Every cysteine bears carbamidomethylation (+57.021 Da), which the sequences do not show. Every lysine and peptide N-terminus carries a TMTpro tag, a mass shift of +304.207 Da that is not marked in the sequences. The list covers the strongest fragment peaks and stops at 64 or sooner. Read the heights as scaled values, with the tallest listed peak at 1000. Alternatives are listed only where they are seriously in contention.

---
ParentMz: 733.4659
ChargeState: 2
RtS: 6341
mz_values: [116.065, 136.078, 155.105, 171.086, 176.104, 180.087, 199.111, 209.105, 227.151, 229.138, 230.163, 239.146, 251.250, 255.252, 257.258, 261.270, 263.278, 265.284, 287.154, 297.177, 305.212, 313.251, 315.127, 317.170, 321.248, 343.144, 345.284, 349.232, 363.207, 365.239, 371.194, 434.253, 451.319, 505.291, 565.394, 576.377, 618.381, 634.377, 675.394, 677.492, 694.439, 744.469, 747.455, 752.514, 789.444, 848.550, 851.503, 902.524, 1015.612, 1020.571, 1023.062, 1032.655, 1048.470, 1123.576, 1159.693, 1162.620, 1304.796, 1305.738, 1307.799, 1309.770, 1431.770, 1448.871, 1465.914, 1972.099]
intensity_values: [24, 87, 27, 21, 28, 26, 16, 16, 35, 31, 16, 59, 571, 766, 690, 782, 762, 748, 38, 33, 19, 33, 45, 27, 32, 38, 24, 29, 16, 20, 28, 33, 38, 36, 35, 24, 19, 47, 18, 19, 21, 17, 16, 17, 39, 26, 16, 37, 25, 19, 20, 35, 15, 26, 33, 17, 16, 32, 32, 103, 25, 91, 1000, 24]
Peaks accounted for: 305.212 is tag ion; 434.253 is b1; 451.319 is y1; 505.291 is b2; 618.381 is b3; 675.394 is b4; 677.492 is y3; 789.444 is b5; 848.550 is y5; 902.524 is b6; 1015.612 is b7; 1032.655 is y7; 1465.914 is precursor
Peptide call: EALGNIIK
P(correct): 0.90
Elemental formula: C54[13C]14H118N12[15N]4O18 | Calculated monoisotopic mass: 1464.9161 Da | Share of listed intensity explained: 19% | Backbone bonds with an ion: 7 of 7 | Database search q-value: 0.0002 | Taxon: Cricetulus griseus | Order taken from the database: none

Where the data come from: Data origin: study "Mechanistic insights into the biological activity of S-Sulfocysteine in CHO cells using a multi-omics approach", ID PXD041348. Origin (species): Cricetulus griseus. Recorded for this sample: run type: fraction series; strain: CHO-K1 GS; material: cells; extract: tryptic peptides, high pH reversed-phase fraction; fraction: fraction 3. The proteins underwent trypsin digestion. The instrument was timsTOF Pro.